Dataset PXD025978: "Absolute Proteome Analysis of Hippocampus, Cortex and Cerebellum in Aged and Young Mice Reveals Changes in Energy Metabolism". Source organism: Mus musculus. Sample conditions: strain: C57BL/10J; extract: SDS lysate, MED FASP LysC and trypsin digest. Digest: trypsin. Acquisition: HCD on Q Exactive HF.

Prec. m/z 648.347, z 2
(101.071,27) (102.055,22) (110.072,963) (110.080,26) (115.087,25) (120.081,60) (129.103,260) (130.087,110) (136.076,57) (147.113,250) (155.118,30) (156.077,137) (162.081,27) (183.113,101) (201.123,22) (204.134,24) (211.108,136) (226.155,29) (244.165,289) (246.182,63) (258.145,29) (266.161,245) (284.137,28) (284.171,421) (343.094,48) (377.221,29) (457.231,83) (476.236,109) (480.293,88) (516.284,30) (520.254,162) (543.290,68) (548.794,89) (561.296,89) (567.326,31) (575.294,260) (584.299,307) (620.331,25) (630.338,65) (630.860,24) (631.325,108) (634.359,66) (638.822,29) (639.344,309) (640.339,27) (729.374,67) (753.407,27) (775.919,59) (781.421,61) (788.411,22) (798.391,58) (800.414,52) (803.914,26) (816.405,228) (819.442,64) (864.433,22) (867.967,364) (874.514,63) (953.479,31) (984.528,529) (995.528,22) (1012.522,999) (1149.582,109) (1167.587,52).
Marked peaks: 147.113 y1 +K, 284.171 y2 +H, 480.293 y4 +PV, 567.326 y5 +S, 753.407 y6 +W, 995.528 y8 +LE, 543.290 b5, 729.374 b6 +W, 816.405 b7 +S, 457.231 b8^2 +P, 1012.522 b9 +V, 1149.582 b10 +H, 575.294 b10^2, 129.103 y1-H2O, 130.087 y1-NH3, 266.161 y2-H2O, 864.433 y7-H2O, 284.137 b3-NH3, 798.391 b7-H2O, 788.411 a7, 984.528 a9, 639.344 prec-H2O^2, 102.055 imm. E, 110.072 imm. H
ID: SGRLEWSPVHK
Certainty: firm
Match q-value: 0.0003
Organism: Mus musculus
Order not fixed by the main ion series: S1-R3, L4-E5